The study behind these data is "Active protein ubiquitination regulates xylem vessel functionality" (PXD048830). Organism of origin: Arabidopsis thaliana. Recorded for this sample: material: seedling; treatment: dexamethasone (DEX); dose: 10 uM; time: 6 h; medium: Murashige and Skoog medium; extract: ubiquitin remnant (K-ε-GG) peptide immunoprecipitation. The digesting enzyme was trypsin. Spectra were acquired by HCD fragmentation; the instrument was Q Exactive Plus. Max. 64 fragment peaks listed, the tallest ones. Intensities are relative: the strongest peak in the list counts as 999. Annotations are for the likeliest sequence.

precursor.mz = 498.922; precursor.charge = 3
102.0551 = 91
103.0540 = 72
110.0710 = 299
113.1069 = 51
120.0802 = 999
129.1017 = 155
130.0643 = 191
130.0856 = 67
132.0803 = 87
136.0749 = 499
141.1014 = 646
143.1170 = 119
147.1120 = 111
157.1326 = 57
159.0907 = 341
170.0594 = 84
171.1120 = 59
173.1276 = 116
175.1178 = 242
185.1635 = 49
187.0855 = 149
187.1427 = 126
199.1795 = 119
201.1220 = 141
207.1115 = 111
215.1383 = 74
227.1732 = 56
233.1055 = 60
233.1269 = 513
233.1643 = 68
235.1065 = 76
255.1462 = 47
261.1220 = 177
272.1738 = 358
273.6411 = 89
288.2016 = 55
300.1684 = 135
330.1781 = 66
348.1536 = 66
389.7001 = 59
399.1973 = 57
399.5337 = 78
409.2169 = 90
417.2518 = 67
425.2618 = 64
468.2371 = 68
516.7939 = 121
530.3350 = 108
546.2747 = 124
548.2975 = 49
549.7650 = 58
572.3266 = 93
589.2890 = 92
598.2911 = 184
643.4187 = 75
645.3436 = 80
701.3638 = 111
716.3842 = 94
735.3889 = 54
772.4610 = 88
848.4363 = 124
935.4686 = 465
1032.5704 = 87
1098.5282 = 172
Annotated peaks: 175.12 (y(1) +R), 288.20 (y(2) +L), 425.26 (y(3) +H), 572.33 (y(4) +F), 701.36 (y(5) +E), 848.44 (y(6) +F), 935.47 (y(7) +S), 468.24 (y(7)^2), 1098.53 (y(8) +Y), 549.77 (y(8)^2), 598.29 (y(9)^2 +P), 399.20 (y(9)^3), 300.17 (b(2) +IW), 589.29 (y(9)-H2O^2), 272.17 (a(2)), 207.11 (internal SF-CO), 233.13 (internal PY-CO), 235.11 (internal SF), 261.12 (internal PY), 348.15 (internal PYS), 102.06 (immonium E), 110.07 (immonium H), 120.08 (immonium F), 136.07 (immonium Y), 159.09 (immonium W), 399.53 (y(9)^3 13C)
Sequence: IWPYSFEFHLR - 0.98
Modified residues: none; Formula: C75H99N17O16; Explained intensity: 58%; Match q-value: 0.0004; From protein: glucose-6-phosphate 1-epimerase (At4g23730, A0A1P8B8W1); Residues: 134-144; Taxon: Arabidopsis thaliana; Measured neutral mass: 1493.744 Da; Order not shown by the fragments: I1-W2